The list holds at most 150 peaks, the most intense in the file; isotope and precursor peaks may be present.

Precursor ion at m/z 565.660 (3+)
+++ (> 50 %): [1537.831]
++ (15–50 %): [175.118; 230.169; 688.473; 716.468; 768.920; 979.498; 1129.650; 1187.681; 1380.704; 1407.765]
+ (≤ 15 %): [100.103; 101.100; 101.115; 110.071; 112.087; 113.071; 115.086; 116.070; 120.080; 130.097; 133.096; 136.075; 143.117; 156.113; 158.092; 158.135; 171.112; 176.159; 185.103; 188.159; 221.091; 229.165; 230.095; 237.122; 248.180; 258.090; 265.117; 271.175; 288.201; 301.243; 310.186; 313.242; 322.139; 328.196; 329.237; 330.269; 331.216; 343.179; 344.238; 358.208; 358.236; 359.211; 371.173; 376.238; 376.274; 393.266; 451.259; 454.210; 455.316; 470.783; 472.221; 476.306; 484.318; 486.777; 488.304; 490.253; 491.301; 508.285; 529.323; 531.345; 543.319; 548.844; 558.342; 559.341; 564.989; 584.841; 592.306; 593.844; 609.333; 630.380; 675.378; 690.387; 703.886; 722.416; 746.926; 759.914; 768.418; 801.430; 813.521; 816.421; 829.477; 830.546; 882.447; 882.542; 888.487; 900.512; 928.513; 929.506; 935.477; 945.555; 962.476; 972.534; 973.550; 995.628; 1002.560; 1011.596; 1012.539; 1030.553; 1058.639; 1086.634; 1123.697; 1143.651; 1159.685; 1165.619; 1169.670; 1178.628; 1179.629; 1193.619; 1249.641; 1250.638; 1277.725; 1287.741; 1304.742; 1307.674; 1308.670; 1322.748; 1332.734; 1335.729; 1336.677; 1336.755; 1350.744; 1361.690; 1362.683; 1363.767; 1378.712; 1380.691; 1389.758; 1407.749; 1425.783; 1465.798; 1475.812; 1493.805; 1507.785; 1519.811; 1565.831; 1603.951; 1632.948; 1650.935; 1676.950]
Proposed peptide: [+229.1629]-EK[+229.1629]PC[+57.0215]ITYGLR (confident)
Chemical formula: C70[13C]8H129N17[15N]2O20S; Intensity explained: 51%; Cleavages seen: 9 of 9; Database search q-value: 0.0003; Taxon: Nematostella vectensis; Observed mass: 1693.958 Da; Residues the ladder does not order: none
Explained peaks: 175.118 y1 +R | 288.201 y2 +L | 508.285 y4 +YG | 609.333 y5 +T | 722.416 y6 +I | 882.447 y7 +C[+57.0215] | 979.498 y8 +P | 490.253 y8++ | 1336.755 y9 +K[+229.1629] | 359.211 b1 +[+229.1629]-E | 716.468 b2 +K[+229.1629] | 813.521 b3 +P | 973.550 b4 +C[+57.0215] | 1086.634 b5 +I | 1187.681 b6 +T | 1350.744 b7 +Y | 1407.765 b8 +G | 158.092 y1-NH3 | 271.175 y2-NH3 | 328.196 y3-NH3 | 592.306 y5-NH3 | 962.476 y8-NH3 | 1169.670 b6-H2O | 1332.734 b7-H2O | 1389.758 b8-H2O | 331.216 a1 | 688.473 a2 | 945.555 a4 | 1058.639 a5 | 1159.685 a6 | 1322.748 a7 | 143.117 internal-GL-CO | 171.112 internal-GL | 221.091 internal-YG | 230.095 internal-PC[+57.0215]-CO | 237.122 internal-TY-CO | 258.090 internal-PC[+57.0215] | 265.117 internal-TY | 322.139 internal-TYG | 371.173 internal-PC[+57.0215]I | 455.316 internal-K[+229.1629]P | 472.221 internal-PC[+57.0215]IT | 112.087 R-NH3 immonium | 136.075 Y immonium | 230.169 whole tag

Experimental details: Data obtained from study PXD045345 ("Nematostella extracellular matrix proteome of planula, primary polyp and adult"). Biological source: Nematostella vectensis. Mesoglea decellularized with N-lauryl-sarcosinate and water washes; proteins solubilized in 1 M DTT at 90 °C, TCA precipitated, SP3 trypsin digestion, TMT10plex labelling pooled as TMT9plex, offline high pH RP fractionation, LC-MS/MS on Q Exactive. Experimental condition: material: decellularized mesoglea (extracellular matrix). Protein cleavage by trypsin. Mass spectrometer: Q Exactive.